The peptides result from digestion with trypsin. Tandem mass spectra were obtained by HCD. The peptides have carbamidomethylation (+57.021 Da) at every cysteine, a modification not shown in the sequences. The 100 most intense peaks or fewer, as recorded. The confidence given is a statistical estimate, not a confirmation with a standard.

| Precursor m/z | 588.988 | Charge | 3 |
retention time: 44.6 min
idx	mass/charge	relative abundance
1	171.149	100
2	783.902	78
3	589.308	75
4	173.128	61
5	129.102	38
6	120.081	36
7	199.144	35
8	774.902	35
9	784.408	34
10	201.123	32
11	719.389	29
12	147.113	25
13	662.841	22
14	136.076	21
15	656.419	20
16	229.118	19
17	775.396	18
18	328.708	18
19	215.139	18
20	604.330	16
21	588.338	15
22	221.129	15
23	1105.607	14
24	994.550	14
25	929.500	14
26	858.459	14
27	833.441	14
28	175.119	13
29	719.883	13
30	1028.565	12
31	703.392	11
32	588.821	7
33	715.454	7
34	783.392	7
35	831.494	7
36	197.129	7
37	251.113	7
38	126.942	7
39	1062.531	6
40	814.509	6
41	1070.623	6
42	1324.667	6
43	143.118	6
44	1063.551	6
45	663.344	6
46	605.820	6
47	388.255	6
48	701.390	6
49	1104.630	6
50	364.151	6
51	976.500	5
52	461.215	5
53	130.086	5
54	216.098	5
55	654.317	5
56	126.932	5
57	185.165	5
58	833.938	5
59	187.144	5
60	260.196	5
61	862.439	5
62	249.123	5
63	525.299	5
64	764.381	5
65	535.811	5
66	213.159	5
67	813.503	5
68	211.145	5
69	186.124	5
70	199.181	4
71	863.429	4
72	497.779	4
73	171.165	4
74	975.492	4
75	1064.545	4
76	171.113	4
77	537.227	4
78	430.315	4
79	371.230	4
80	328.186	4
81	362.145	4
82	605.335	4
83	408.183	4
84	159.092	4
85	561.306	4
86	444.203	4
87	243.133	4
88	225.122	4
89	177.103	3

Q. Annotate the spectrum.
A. y1 147.11, y2 260.20, y3 388.26, y5 604.33, y6 703.39, y7 831.49, y8 994.55, y8++ 497.78, y10++ 605.82, y11 1324.67, y11++ 662.84, y12++ 719.39, y13++ 783.90, y14++ 833.44, b2 199.14, b3 328.19, b9 1062.53, y1-H2O 129.10, y1-NH3 130.09, y3-NH3 371.23, y11-NH3++ 654.32, y13-H2O++ 774.90, a2 171.15, internal-VT-CO 173.13, internal-VT 201.12, internal-EL-CO 215.14, internal-EL-H2O 225.12, internal-VE 229.12, internal-EL 243.13, imm(Y) 136.08, y5 M+1 605.34, y11++ M+1 663.34, y13++ M+1 784.41, y14++ M+1 833.94

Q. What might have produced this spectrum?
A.
* VVELNSEYKVTDQIK 90%

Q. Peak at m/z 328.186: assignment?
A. The ion b3 accounts for m/z 328.186: the first 3 residues (VVE), charge 1+.

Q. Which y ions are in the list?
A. y1, y2, y3, y5, y6, y7, y8, y10, y11, y12, y13 and y14.

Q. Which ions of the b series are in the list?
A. b2, b3 and b9.